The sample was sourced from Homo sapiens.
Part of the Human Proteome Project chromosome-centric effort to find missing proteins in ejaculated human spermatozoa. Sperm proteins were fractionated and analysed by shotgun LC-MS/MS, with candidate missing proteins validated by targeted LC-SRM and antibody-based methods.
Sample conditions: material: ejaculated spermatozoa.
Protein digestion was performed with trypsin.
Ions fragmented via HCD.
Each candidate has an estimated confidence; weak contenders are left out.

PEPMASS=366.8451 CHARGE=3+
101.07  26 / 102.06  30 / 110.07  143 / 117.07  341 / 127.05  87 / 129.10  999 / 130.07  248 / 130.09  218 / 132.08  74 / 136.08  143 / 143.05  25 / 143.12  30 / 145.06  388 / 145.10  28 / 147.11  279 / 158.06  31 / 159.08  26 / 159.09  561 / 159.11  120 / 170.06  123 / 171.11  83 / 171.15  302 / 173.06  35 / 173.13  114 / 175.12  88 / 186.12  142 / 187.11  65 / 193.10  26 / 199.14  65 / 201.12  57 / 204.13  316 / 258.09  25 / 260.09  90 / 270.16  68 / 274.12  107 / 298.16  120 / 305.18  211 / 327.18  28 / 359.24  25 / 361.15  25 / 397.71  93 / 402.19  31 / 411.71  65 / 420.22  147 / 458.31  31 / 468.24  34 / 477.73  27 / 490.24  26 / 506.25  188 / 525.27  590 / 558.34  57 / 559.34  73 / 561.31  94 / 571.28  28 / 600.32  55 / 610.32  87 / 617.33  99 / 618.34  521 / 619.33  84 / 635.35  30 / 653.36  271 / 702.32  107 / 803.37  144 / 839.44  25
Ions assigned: [(147.11, "y1"), (204.13, "y2"), (305.18, "y3"), (468.24, "y4"), (525.27, "y5"), (653.36, "y6"), (327.18, "y6²⁺"), (839.44, "y7"), (420.22, "y7²⁺"), (477.73, "y8²⁺"), (506.25, "y9²⁺"), (145.06, "b2"), (260.09, "b3"), (129.10, "y1-H2O"), (130.09, "y1-NH3"), (186.12, "y2-H2O"), (187.11, "y2-NH3"), (635.35, "y6-H2O"), (411.71, "y7-NH3²⁺"), (127.05, "b2-H2O"), (117.07, "a2"), (173.06, "int GD"), (136.08, "immonium Y"), (159.09, "immonium W")]
Sequences that fit:
1. SGDWKGYTGK, near certain, 99%
Calculated mass: 1097.5142 Da
Precursor mass error: -0.6 ppm
Explained intensity: 60%
Bond coverage: 9 of 9
Protein match: Glucose-6-phosphate isomerase (GPI, P06744)
Organism: Homo sapiens
Measured neutral mass: 1097.513 Da
Order not shown by the fragments: none